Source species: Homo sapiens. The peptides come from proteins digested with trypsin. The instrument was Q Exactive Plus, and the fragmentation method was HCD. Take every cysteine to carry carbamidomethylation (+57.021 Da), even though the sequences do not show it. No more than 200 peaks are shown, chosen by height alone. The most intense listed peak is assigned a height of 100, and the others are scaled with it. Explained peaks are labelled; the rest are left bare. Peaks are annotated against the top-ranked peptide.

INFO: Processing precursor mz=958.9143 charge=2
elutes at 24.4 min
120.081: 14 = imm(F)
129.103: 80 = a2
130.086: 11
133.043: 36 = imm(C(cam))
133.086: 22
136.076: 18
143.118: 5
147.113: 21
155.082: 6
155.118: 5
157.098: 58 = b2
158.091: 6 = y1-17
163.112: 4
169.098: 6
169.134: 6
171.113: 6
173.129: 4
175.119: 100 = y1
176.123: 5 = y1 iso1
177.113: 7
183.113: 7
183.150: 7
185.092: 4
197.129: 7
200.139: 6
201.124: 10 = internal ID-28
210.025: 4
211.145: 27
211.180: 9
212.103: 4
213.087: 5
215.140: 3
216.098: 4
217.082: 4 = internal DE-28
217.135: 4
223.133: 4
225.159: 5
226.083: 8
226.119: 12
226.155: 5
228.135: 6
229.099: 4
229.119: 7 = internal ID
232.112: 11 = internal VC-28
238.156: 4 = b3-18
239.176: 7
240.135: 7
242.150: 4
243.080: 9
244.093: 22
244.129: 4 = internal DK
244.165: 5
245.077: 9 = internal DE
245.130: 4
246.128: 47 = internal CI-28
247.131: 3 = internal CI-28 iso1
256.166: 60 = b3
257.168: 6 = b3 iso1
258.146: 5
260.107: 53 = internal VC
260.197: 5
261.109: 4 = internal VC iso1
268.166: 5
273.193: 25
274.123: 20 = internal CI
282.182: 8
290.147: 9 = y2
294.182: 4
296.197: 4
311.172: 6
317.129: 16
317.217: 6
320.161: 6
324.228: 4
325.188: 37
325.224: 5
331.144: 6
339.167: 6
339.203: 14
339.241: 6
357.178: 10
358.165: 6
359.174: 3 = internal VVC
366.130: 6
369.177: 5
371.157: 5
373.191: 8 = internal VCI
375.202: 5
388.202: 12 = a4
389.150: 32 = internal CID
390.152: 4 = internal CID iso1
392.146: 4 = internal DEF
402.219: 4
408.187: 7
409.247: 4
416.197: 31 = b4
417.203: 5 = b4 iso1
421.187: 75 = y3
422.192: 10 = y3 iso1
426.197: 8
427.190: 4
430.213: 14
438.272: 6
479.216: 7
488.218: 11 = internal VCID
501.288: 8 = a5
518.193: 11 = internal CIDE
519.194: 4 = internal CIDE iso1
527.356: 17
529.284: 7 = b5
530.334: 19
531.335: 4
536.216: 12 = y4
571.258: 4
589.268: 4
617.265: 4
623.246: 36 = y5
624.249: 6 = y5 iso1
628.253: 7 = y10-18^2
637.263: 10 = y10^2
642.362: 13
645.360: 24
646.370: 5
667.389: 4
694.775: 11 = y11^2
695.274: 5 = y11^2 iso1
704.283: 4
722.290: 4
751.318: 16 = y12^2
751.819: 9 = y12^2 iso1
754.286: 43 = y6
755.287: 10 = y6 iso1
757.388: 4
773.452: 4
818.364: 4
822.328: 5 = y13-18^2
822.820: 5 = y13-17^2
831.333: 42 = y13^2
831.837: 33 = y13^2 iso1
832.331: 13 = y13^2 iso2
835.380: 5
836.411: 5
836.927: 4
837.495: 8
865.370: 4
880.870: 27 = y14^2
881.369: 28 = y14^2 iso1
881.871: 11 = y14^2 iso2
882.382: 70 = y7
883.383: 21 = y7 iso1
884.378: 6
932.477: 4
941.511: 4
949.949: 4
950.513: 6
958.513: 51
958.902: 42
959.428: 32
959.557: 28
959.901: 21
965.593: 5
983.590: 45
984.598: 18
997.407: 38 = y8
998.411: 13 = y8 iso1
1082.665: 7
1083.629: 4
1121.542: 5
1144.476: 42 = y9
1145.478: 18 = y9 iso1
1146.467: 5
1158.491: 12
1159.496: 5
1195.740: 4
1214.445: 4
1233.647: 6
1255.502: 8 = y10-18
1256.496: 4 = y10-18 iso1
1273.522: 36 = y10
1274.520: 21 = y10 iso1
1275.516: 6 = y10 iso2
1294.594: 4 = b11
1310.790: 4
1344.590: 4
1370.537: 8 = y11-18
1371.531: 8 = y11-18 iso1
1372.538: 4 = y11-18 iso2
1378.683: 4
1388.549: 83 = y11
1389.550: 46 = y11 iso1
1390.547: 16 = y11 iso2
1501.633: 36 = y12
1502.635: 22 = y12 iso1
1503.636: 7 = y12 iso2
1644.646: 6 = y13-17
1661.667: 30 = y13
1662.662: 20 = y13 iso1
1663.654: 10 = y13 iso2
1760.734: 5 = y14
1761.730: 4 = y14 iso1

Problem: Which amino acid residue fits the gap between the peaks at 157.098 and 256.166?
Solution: The interval measures 99.068 and matches valine (V), residue mass 99.068.

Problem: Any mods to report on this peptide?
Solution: The answer is no.

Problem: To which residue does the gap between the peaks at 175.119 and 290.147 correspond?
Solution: A difference of 115.028 is observed; it matches aspartate (D), residue mass 115.027.

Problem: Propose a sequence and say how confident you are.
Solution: GVVCIDEFDKMSDMDR [0.99]

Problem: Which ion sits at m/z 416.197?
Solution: Peak m/z 416.197 -> b4: the first 4 residues (GVVC), charge 1+.